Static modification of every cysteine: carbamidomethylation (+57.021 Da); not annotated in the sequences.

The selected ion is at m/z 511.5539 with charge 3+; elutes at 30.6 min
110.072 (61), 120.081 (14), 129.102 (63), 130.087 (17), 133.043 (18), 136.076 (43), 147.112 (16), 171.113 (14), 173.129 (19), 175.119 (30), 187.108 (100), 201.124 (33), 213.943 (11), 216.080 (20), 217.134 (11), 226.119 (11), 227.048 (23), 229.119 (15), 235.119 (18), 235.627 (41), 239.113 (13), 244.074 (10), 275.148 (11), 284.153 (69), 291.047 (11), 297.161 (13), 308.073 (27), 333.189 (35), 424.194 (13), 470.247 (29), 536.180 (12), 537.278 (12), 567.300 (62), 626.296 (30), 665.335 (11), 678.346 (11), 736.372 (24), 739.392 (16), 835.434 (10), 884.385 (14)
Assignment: CM(+15.99)LDIDSDPHSAR 0.99
Modified residues: oxidation on M2; Formula: C60H97N19O24S2; Monoisotopic mass: 1531.6395 Da; Precursor error: +0.2 ppm; Matched intensity: 48%; Protein match: Pyruvate kinase (DPMN_181123, A0A9D4I507); Residues: 87-99; Protein's organism: Dreissena polymorpha; Neutral mass: 1531.640 Da
Assignments: 110.072 immonium H; 133.043 a1; 175.119 y1; 201.124 internal-LD-28; 229.119 internal-LD; 235.119 internal-PH; 235.627 y4^2; 244.074 b2-64; 275.148 y5-18^2; 284.153 y5^2; 308.073 b2; 333.189 y3; 470.247 y4; 536.180 b4; 567.300 y5; 884.385 y8

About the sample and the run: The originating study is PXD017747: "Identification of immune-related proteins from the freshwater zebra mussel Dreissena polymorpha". The specimen is from Dreissena polymorpha. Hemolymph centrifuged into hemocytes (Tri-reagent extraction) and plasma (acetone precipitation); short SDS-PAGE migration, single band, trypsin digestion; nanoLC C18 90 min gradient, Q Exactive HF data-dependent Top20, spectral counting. Enzyme used for proteolysis: trypsin. Tandem mass spectra were obtained on Q Exactive HF.